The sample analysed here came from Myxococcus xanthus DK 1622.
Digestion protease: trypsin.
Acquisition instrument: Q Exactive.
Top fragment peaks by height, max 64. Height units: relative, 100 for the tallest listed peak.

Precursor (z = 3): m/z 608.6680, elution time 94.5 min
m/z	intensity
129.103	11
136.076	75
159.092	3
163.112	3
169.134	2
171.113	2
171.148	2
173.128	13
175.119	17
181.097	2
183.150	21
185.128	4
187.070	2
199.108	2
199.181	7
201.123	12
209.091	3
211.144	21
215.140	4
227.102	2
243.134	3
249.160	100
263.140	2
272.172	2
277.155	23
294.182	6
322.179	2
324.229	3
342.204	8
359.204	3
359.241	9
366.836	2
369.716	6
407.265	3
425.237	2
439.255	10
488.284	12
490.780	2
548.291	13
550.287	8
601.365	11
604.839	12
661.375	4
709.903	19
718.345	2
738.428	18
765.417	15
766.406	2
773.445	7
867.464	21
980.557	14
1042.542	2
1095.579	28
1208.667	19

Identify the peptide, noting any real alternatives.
{"YIEPLLDIEHLEAIR": "99%"}

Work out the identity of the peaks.
  249.160 a2
  136.076 immonium Y
  1095.579 y9
  277.155 b2
  211.144 internal-PL
  183.150 internal-PL-CO
  867.464 y7
  709.903 y12++
  1208.667 y10
  738.428 y6
  175.119 y1
  765.417 y13-H2O++
  980.557 y8
  548.291 y9++
  604.839 y10++
  488.284 y4
  601.365 y5
  439.255 internal-PLLD
  359.241 y3
  342.204 internal-LLD
  369.716 y6++
  215.140 internal-IE-CO
  185.128 internal-AI
  661.375 y11++
  209.091 internal-EP-H2O
  324.229 internal-PLL
  243.134 internal-IE
  199.108 internal-EP-CO
  425.237 y7-H2O++
  490.780 y8++
  227.102 internal-EP

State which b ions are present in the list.
b2.

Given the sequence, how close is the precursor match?
Since the calculated m/z is 608.6682, the error works out to -0.4 ppm.